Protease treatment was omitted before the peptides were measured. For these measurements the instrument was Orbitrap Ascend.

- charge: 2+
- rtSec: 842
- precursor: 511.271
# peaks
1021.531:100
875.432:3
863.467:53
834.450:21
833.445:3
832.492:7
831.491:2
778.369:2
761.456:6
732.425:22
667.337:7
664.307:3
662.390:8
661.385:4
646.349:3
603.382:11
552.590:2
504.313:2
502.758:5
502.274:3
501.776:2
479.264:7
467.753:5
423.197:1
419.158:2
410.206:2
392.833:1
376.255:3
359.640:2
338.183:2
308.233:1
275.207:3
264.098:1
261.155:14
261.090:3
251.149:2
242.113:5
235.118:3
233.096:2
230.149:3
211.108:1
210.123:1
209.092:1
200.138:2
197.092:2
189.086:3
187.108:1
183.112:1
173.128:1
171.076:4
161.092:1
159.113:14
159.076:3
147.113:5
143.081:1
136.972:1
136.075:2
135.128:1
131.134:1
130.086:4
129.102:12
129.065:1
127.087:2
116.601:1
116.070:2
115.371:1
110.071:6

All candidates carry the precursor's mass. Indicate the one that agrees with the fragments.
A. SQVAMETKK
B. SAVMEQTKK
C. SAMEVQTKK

Which one? C, SAMEVQTKK.

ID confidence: firm
Fragment assignments: 129.102: y1-H2O; 130.086: y1-NH3; 147.113: y1; 159.076: b2; 275.207: y2; 376.255: y3; 419.158: b4; 467.753: y8^2+; 502.758: prec-NH3^2+; 504.313: y4; 603.382: y5; 732.425: y6; 863.467: y7; 875.432: b8; 1021.531: prec